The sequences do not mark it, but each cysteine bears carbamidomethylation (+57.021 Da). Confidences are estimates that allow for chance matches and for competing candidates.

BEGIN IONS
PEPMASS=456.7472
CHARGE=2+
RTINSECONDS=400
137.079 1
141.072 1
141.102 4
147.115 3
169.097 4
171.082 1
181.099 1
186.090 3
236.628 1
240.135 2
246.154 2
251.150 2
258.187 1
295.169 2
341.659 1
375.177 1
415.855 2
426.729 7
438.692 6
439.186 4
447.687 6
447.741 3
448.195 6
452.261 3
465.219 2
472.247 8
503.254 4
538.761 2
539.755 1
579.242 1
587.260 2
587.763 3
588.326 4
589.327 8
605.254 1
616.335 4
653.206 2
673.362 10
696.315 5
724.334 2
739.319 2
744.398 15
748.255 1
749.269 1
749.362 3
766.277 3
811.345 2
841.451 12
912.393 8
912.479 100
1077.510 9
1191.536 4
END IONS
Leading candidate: APAGLEQAR
Confidence: very strong
Also possible: none close
Chemical formula: C38H65N13O13
Error: -2.9 ppm
Explained intensity: 21%
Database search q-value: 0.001
Observed mass: 911.480 Da
Interpreted peaks: a2 at 141.102, b2 at 169.097, b3 at 240.135, y2 at 246.154, p-H2O^2+ at 447.741, y4 at 503.254, y5 at 616.335, y6 at 673.362, y7 at 744.398, y8 at 841.451

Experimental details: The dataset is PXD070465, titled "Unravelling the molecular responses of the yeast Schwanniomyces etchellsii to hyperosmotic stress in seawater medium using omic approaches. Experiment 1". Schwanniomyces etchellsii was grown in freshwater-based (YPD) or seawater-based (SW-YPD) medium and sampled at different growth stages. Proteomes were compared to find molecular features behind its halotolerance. Experimental condition: organism: Schwanniomyces etchellsii; strain: CECT 11406; material: yeast cells. Protease for the digest: trypsin. Which instrument? TripleTOF 6600+.